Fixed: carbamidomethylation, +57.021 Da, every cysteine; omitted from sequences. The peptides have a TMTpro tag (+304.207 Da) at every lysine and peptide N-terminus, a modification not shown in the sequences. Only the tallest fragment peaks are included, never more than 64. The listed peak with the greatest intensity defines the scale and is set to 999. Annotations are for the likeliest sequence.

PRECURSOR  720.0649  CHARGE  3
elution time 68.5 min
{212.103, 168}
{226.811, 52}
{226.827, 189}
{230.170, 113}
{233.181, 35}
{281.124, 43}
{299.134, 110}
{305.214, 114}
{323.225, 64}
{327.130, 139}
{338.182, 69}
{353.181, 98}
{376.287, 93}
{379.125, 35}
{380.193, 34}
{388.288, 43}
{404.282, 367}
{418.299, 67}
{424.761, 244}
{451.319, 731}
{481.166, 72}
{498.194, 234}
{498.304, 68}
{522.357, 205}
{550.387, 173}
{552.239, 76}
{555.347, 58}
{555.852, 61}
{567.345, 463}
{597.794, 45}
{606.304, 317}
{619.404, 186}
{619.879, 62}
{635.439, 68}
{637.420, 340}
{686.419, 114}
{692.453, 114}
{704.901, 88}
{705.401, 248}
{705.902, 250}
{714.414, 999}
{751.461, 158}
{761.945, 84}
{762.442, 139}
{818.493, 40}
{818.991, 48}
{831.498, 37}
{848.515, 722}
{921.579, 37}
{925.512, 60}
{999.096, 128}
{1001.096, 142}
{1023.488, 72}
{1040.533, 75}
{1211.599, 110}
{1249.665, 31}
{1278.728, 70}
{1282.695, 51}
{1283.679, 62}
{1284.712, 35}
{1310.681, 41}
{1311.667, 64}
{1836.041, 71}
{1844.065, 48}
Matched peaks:
451.319 y1
550.387 y2
637.420 y3
751.461 y4
848.515 y5
424.761 y5²⁺
404.282 b1
567.345 b2
714.414 b3
925.512 b5
1040.533 b6
1211.599 b8
619.404 y3-H2O
376.287 a1
686.419 a3
212.103 int. PN
281.124 int. PNS-H2O
299.134 int. PNS
327.130 int. PND
498.194 int. PNDNG
305.214 tag ion
Best hit: VYFPNDNGVPNSVK [0.99]
PTMs: only the fixed ones | Precursor mass error: +0.6 ppm | Share of listed intensity explained: 60% | Backbone bonds with an ion: 11 of 13 | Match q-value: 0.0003 | Protein: N-acetyltransferase domain-containing protein (Bd0206, Q6MR88) | Measured neutral mass: 2157.173 Da

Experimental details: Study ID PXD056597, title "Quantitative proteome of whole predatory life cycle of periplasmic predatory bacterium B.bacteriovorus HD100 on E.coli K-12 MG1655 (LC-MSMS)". Sampled organism(s): Bdellovibrio bacteriovorus HD100. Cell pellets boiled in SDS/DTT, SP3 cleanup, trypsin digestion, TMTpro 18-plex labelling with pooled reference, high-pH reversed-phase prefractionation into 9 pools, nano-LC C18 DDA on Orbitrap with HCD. The sample: strain: HD100 and K-12 MG1655; material: cell pellet; genotype: wild type; medium: Ca/HEPES buffer. Proteolytic enzyme: trypsin. The spectra were recorded on Orbitrap Fusion Lumos.